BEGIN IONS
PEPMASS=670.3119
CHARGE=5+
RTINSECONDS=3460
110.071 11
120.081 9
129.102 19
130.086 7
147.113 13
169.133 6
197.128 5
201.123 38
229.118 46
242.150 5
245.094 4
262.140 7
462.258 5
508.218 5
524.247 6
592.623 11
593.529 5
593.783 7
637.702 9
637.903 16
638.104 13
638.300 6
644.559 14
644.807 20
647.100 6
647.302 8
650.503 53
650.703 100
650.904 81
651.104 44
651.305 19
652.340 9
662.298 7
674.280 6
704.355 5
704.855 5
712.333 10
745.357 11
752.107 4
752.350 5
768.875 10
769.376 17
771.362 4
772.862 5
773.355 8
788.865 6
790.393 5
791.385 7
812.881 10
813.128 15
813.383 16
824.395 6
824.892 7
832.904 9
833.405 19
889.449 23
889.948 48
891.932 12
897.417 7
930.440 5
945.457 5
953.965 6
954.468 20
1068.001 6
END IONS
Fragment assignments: y1 at 147.113, y5 at 662.298, y6 at 790.393, y14+++ at 592.623, y17++ at 1068.001, y17+++ at 712.333, y18+++ at 745.357, y22+++ at 897.417, y23+++ at 930.440, y27^5 at 650.503, b2 at 197.128, b7 at 773.355, y1-H2O at 129.102, y1-NH3 at 130.086, a2 at 169.133, immonium H at 110.071, immonium F at 120.081, y27^5 M+1 at 650.703, y27^5 M+2 at 650.904, y27^5 M+3 at 651.104
Proposed peptides: {"VPM[Oxidation]NTVDFGHVTEEWRDLQSAEKEEQEK": "fairly confident, 90%"}
Precursor error: -5.4 ppm
Share of listed intensity explained: 45%
Cleavages seen: 11 of 27
Residues whose order the peaks leave open: M3-T5, F8-H10, T12-E14, W15-E22, E24-E27

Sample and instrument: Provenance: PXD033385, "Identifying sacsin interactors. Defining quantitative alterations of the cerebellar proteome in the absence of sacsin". The study covers Homo sapiens and Mus musculus. Recorded for this sample: strain: C57BL/6; material: cerebellum; genotype: Sacs knockout; extract: whole tissue lysate (8 M urea); method: Orbitrap Exploris 480. Digestion enzyme: trypsin. Ion dissociation was performed by HCD.